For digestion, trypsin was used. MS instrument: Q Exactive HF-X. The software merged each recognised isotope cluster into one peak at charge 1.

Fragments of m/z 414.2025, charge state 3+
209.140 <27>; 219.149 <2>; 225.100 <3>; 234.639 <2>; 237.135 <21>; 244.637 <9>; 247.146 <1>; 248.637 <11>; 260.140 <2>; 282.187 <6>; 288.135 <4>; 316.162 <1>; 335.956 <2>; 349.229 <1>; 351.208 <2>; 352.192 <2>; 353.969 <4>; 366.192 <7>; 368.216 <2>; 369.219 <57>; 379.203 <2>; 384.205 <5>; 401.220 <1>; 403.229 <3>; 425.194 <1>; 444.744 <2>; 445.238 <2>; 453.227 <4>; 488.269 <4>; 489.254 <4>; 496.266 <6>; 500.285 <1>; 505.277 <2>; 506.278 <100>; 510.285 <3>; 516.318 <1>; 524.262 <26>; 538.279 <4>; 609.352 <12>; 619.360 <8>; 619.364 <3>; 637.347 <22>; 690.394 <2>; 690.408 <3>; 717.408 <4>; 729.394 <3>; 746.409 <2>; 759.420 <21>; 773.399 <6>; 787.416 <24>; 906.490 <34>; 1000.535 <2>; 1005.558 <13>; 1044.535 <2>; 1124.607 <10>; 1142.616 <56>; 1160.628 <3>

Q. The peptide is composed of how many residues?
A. The peptide has 10 residues.

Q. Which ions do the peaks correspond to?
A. 282.187: y_2 +TR[+6.0201]; 369.219: y_3 +S; 506.278: y_4 +H; 619.360: y_5 +I; 690.394: y_6 +A; 237.135: b_2 +HV; 384.205: b_3 +F; 351.208: y_3-H2O; 352.192: y_3-NH3; 488.269: y_4-H2O; 489.254: y_4-NH3; 244.637: y_4-H2O++; 759.420: y_7-H3PO4; 906.490: y_8-H3PO4; 1005.558: y_9-H3PO4; 366.192: b_3-H2O; 453.227: b_4-H3PO4; 524.262: b_5-H3PO4; 637.347: b_6-H3PO4; 209.140: a_2; 219.149: int VF-CO; 225.100: int HS; 247.146: int VF

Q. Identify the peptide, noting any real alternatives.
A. HVFS[+79.9663]AIHSTR[+6.0201]
Certainty: 99%
Runners-up: none

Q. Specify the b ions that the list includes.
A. b2 and b3.

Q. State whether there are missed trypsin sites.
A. There are none.

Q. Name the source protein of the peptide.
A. Phosphorylase b kinase regulatory subunit alpha, liver isoform (PHKA2, P46019), residues 688 to 697.